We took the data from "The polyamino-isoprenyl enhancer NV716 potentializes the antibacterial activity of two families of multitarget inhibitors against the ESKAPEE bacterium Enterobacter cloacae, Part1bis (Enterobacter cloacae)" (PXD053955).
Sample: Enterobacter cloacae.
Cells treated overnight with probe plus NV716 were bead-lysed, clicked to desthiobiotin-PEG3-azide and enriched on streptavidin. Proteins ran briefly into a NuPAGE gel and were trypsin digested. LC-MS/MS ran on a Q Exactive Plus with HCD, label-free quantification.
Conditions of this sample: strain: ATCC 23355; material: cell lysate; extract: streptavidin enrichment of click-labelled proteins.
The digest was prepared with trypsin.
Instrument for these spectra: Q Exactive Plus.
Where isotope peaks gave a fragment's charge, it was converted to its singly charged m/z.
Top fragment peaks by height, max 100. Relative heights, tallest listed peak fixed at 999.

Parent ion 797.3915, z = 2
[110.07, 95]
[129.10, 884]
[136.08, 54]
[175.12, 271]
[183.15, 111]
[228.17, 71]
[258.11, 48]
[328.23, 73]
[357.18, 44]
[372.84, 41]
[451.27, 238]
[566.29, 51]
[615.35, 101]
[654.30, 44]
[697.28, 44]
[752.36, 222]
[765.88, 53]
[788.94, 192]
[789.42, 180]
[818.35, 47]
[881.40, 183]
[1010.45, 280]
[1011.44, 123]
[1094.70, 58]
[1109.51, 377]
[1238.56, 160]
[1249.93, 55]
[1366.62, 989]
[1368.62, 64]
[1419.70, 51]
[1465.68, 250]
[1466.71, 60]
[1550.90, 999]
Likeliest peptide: KVGAEVEEGEDYIR
Match confidence: near certain
Modified residues: none
Elemental formula: C68H108N18O26
Calculated mass: 1592.7682 Da
Error: +0.1 ppm
Matched intensity: 50%
Cleavages seen: 10 of 13
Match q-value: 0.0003
Protein: 3-phosphoshikimate 1-carboxyvinyltransferase (aroA, A0AAW6S159)
Location: 354-367
Species: Enterobacter cloacae
Peak labels:
175.12,y1
451.27,y3
566.29,y4
752.36,y6
881.40,y7
1010.45,y8
1109.51,y9
1238.56,y10
1366.62,y12
1465.68,y13
228.17,b2
258.11,internal-GAE
357.18,internal-VGAE
136.08,imm(Y)